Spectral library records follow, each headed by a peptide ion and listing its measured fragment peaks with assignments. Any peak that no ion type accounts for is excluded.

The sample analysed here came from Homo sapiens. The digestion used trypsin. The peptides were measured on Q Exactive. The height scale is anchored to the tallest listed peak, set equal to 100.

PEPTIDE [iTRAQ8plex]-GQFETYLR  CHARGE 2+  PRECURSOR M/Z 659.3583
101.071,12 <imm. Q>
102.055,13 <imm. E>
112.087,9 <imm. R-NH3>
136.076,72 <imm. Y>
158.092,21 <y1-NH3>
175.119,100 <y1>
271.177,16 <y2-NH3>
288.204,12 <y2>
305.211,31 <intact tag>
362.232,28 <b1>
434.242,12 <y3-NH3>
490.290,22 <b2>
552.314,27 <y4>
637.355,12 <b3>
766.403,17 <b4>
828.422,10 <y6>
849.440,12 <b5-H2O>
867.447,12 <b5>
1012.492,11 <b6-H2O>
ID confidence: almost certain